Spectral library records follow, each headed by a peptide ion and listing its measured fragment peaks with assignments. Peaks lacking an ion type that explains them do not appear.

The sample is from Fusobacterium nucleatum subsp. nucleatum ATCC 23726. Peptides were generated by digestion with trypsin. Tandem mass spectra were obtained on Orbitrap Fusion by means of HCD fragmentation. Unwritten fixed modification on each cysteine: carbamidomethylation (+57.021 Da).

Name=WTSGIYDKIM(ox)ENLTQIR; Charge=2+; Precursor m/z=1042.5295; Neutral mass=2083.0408
m/z | Height | assignment
159.091 | 0.46 | Imm-W
175.119 | 0.31 | y1
258.146 | 0.17 | int(SGI)
260.140 | 0.11 | a2
288.134 | 0.20 | b2
288.204 | 0.09 | y2
357.160 | 0.11 | b3-H2O
359.195 | 0.13 | int(TSGI)
407.194 | 0.13 | int(YDK)
414.180 | 0.18 | b4-H2O
416.265 | 0.15 | y3
432.188 | 0.19 | b4
545.276 | 0.15 | b5
630.396 | 0.11 | y5
744.435 | 0.33 | y6
770.383 | 0.10 | y12(2+)
855.459 | 0.12 | y14(2+)
866.968 | 0.17 | y15-CH4SO(2+)
873.480 | 0.31 | y7
898.960 | 0.11 | y15(2+)
899.463 | 0.17 | y15(2+) iso1
956.517 | 1.00 | y8-CH4SO
1010.528 | 0.39 | parent-CH4SO(2+)
1011.032 | 0.60 | parent-CH4SO(2+) iso1
1020.513 | 0.31 | y8
1034.026 | 0.08 | parent-NH3(2+)
1046.510 | 0.09 | b9-H2O
1047.530 | 0.09 | b9-NH3
1069.602 | 0.66 | y9-CH4SO
1133.593 | 0.29 | y9
1261.692 | 0.15 | y10
1376.711 | 0.17 | y11
1475.788 | 0.62 | y12-CH4SO
1539.795 | 0.20 | y12
$$$$
Estimated probability: 0.99

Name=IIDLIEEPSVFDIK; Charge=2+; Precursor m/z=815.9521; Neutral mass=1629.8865
m/z | Height | assignment
147.112 | 0.08 | y1
199.180 | 0.41 | a2
201.123 | 0.10 | int(ID-CO)
215.139 | 0.04 | int(IE-CO)
227.175 | 0.26 | b2
229.118 | 0.16 | int(ID)
243.135 | 0.09 | int(IE)
259.092 | 0.04 | int(EE)
260.197 | 0.16 | y2
342.203 | 1.00 | b3
357.212 | 0.04 | y3-H2O
372.179 | 0.05 | int(IEE)
375.227 | 0.07 | y3
427.293 | 0.13 | a4
455.289 | 0.19 | b4
471.245 | 0.08 | int(DLIE)
522.295 | 0.17 | y4
546.259 | 0.28 | int(PSVFD)
621.365 | 0.05 | y5
659.344 | 0.04 | int(PSVFDI)
805.449 | 0.51 | y7
916.480 | 0.06 | y8-H2O
917.457 | 0.09 | y8-NH3
934.493 | 0.12 | y8
1045.529 | 0.06 | y9-H2O
1063.536 | 0.28 | y9
1176.625 | 0.14 | y10
1404.750 | 0.09 | y12
$$$$
Estimated probability: 0.99

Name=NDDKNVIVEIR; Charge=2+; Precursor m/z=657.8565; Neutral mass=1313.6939
m/z | Height | assignment
175.119 | 0.45 | y1
230.078 | 0.27 | b2
288.203 | 0.56 | y2
345.106 | 0.11 | b3
417.242 | 0.17 | y3
516.312 | 0.25 | y4
629.401 | 0.62 | y5
649.348 | 0.15 | parent-NH3(2+)
686.320 | 0.12 | b6
728.469 | 0.50 | y6
842.512 | 1.00 | y7
970.610 | 0.13 | y8
$$$$
Estimated probability: 0.99